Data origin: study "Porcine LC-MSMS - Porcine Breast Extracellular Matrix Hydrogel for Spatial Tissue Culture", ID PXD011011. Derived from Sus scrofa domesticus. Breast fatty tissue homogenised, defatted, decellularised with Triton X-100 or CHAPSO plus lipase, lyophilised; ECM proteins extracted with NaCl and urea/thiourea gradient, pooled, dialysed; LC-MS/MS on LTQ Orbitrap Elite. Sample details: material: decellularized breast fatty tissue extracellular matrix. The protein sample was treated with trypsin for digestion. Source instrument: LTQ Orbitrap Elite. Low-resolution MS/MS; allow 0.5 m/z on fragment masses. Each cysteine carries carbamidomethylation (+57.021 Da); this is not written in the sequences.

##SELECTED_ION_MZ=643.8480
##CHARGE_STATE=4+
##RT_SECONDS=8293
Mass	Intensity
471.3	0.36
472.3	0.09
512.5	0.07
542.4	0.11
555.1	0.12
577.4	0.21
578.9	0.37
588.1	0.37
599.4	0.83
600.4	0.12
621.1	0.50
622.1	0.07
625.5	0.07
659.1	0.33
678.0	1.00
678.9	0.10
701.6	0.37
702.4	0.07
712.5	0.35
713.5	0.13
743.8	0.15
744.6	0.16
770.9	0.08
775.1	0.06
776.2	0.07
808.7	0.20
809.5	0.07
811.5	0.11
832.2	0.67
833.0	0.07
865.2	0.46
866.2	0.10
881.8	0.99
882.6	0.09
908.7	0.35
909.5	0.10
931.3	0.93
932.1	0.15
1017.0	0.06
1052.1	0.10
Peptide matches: {"NSFSHVGTGIVHAINQVVLGAPAGAR": "90%"}
Modifications: none
Elemental formula: C113H182N36O33
Mass error: -1.6 ppm
Explained intensity: 70%
Bonds covered: 7 of 25
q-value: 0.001
Neutral mass: 2571.363 Da
Peptide ends: one end was not made by the enzyme
Order not shown by the fragments: N1-N15, P22-R26
Annotated peaks: 678.0 b20^3, 881.8 b17^2, 931.3 b18^2, 599.4 y7, 832.2 b16^2, 621.1 b18^3, 701.6 b21^3, 588.1 b17^3, 471.3 y5, 712.5 y8, 659.1 b19^3, 713.5 y8+i, 555.1 b16^3, 600.4 y7+i, 811.5 y9, 542.4 y6, 472.3 y5+i, 512.5 b15^3